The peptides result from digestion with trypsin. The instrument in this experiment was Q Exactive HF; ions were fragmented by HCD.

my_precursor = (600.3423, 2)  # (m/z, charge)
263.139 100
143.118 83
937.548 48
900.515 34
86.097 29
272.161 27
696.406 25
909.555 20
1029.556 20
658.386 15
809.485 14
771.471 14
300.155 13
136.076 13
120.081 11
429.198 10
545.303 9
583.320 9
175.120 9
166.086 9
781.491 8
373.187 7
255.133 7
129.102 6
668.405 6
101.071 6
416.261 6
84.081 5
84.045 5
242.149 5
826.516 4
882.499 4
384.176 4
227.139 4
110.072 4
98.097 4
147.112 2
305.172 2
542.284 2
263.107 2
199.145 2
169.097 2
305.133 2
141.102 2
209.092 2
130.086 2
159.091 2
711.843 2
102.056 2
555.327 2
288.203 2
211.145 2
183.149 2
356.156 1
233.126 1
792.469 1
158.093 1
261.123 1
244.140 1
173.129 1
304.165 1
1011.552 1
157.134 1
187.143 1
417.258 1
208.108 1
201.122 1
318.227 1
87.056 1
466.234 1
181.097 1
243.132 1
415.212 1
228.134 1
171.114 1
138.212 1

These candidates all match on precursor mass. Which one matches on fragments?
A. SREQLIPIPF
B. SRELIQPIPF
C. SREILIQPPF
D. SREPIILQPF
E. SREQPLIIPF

(D)
Match counts for b and y ions: 5 for A, 5 for B, 5 for C, 8 for D and 5 for E.

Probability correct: 99%
Identified fragments: 166.086 (y1) | 263.139 (y2) | 244.140 (b2) | 373.187 (b3) | 583.320 (b5) | 696.406 (b6) | 809.485 (b7) | 937.548 (b8) | 356.156 (b3-NH3) | 792.469 (b7-NH3) | 555.327 (a5) | 668.405 (a6) | 781.491 (a7) | 909.555 (a8) | 84.045 (Imm-E-H2O) | 86.097 (Imm-L/I) | 101.071 (Imm-Q) | 102.056 (Imm-E) | 120.081 (Imm-F)